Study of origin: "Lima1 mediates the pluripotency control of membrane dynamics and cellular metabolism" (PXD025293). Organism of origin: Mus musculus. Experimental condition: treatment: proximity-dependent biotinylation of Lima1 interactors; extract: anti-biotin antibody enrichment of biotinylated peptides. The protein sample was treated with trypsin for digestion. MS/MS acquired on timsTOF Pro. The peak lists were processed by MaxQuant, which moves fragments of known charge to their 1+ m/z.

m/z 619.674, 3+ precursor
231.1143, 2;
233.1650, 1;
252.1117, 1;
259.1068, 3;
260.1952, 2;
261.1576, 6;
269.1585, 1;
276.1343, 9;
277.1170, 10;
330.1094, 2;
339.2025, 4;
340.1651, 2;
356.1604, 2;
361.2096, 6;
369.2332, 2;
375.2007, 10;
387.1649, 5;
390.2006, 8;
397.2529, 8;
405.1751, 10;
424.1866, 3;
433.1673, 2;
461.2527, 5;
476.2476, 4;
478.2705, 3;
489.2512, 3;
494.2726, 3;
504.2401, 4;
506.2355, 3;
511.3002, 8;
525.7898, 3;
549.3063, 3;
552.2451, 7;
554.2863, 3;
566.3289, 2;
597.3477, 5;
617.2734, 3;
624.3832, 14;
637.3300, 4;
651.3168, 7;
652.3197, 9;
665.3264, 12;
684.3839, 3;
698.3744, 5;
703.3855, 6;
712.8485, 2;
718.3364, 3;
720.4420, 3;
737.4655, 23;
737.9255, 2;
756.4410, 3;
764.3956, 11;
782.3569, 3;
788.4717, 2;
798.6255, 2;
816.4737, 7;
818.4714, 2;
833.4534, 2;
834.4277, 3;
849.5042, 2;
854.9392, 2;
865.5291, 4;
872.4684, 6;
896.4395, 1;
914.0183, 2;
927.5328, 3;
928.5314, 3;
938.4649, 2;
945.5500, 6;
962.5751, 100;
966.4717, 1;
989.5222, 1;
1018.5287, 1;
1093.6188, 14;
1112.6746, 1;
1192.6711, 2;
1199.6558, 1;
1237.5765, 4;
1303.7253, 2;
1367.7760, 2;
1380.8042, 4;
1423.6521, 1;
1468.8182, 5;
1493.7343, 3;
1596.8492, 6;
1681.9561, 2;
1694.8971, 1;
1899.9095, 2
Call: IFEFQVMPQLLNHLK
Posterior probability: 0.99
Modified residues: none | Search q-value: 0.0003
Peak annotations:
  231.1143 int(VM)
  233.1650 a2
  259.1068 int(FE-H2O)
  260.1952 y2
  261.1576 b2
  276.1343 int(FQ)
  277.1170 int(FE)
  339.2025 int(PQL)
  369.2332 y6^2
  375.2007 int(FQV)
  387.1649 int(EFQ-H2O)
  390.2006 b3
  397.2529 y3
  405.1751 int(EFQ)
  424.1866 int(FEF)
  494.2726 y4-NH3
  504.2401 int(EFQV)
  511.3002 y4
  552.2451 int(FEFQ)
  566.3289 int(PQLLN)
  624.3832 y5
  637.3300 a5
  665.3264 b5
  703.3855 int(PQLLNH)
  720.4420 y6-NH3
  737.4655 y6
  764.3956 b6
  865.5291 y7
  872.4684 y14^2
  945.5500 y8-NH3
  962.5751 y8
  1093.6188 y9
  1192.6711 y10
  1303.7253 y11-NH3
  1596.8492 y13